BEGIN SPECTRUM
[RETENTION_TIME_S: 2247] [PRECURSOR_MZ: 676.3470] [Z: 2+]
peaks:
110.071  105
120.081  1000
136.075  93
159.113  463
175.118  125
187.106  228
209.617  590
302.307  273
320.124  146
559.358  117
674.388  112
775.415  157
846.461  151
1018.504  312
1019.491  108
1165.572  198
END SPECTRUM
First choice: SVFGDATDSAILR
Estimated confidence: 0.99
PTMs: none
Share of listed intensity explained: 72%
Order taken from the database: S1-V2, G4-D5, S9-L12
Peak annotations: {"120.081": "imm F", "159.113": "a2", "175.118": "y1", "187.106": "b2", "320.124": "int(FGD)", "559.358": "y5", "674.388": "y6", "775.415": "y7", "846.461": "y8", "1018.504": "y10", "1165.572": "y11"}

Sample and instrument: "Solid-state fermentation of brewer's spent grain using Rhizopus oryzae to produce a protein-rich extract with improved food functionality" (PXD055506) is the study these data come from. Species listed for the study: Hordeum vulgare and Rhizopus arrhizus. Sample conditions: treatment: solid-state fermentation with Rhizopus oryzae; material: brewer's spent grain. Protein cleavage by trypsin. Instrument = Q Exactive HF; fragmentation = HCD.